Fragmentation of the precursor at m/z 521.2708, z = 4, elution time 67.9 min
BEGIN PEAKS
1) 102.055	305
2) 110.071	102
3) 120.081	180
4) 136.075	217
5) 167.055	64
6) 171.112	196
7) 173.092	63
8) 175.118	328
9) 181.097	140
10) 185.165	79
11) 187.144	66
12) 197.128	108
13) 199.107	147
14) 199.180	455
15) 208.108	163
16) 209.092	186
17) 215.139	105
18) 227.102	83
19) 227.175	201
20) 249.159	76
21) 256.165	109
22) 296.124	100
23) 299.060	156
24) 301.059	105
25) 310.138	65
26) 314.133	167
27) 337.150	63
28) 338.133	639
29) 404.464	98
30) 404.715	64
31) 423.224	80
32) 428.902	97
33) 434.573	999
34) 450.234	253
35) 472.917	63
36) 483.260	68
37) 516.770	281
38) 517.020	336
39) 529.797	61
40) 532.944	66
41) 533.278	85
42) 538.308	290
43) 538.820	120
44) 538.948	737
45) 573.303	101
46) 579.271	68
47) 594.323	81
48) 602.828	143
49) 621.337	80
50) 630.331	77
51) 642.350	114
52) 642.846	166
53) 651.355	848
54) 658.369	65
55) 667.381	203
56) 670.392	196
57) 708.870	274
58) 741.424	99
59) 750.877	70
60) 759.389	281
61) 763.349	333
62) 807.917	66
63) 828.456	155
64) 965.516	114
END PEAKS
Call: QPELPTDPEGALREAFRR
Match confidence: 90%
Chemical formula: C90H144N28O29 | Calculated monoisotopic mass: 2081.0654 Da | Intensity explained: 65% | Protein match: Protein phosphatase 1F (PPM1F, P49593) | Neutral mass: 2081.054 Da
Fragment annotation:
BEGIN PEAKS
1) 102.055	305 (immonium E)
2) 110.071	102 (?)
3) 120.081	180 (immonium F)
4) 136.075	217 (?)
5) 167.055	64 (?)
6) 171.112	196 (PT-CO internal)
7) 173.092	63 (?)
8) 175.118	328 (y1)
9) 181.097	140 (PT-H2O internal)
10) 185.165	79 (?)
11) 187.144	66 (?)
12) 197.128	108 (?)
13) 199.107	147 (PT internal)
14) 199.180	455 (?)
15) 208.108	163 (b2-H2O)
16) 209.092	186 (b2-NH3)
17) 215.139	105 (?)
18) 227.102	83 (PE internal)
19) 227.175	201 (?)
20) 249.159	76 (?)
21) 256.165	109 (?)
22) 296.124	100 (PTD-H2O internal)
23) 299.060	156 (?)
24) 301.059	105 (?)
25) 310.138	65 (?)
26) 314.133	167 (PTD internal)
27) 337.150	63 (b3-H2O)
28) 338.133	639 (b3-NH3)
29) 404.464	98 (?)
30) 404.715	64 (?)
31) 423.224	80 (?)
32) 428.902	97 (?)
33) 434.573	999 (y11³⁺)
34) 450.234	253 (b4-H2O)
35) 472.917	63 (y12³⁺)
36) 483.260	68 (?)
37) 516.770	281 (p-H2O⁴⁺)
38) 517.020	336 (p-NH3⁴⁺)
39) 529.797	61 (y9-NH3²⁺)
40) 532.944	66 (?)
41) 533.278	85 (?)
42) 538.308	290 (y9²⁺)
43) 538.820	120 (?)
44) 538.948	737 (y14³⁺)
45) 573.303	101 (?)
46) 579.271	68 (?)
47) 594.323	81 (?)
48) 602.828	143 (y10²⁺)
49) 621.337	80 (?)
50) 630.331	77 (?)
51) 642.350	114 (y11-H2O²⁺)
52) 642.846	166 (y11-NH3²⁺)
53) 651.355	848 (y11²⁺)
54) 658.369	65 (?)
55) 667.381	203 (?)
56) 670.392	196 (?)
57) 708.870	274 (y12²⁺)
58) 741.424	99 (?)
59) 750.877	70 (y13-NH3²⁺)
60) 759.389	281 (y13²⁺)
61) 763.349	333 (?)
62) 807.917	66 (y14²⁺)
63) 828.456	155 (?)
64) 965.516	114 (?)
END PEAKS

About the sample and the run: The sample was prepared from Homo sapiens. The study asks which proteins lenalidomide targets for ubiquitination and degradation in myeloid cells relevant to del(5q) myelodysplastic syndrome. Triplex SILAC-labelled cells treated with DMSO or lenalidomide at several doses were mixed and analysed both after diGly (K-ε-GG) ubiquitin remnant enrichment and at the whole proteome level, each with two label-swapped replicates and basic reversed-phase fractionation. The sample: extract: whole proteome; method: triplex SILAC (light/medium/heavy), basic reversed-phase fractionation, Q Exactive; silac mix: light lenalidomide 1 uM, medium lenalidomide 10 uM, heavy DMSO; fraction: 11. Proteins were subjected to digestion with trypsin. MS2 fragmentation method: HCD.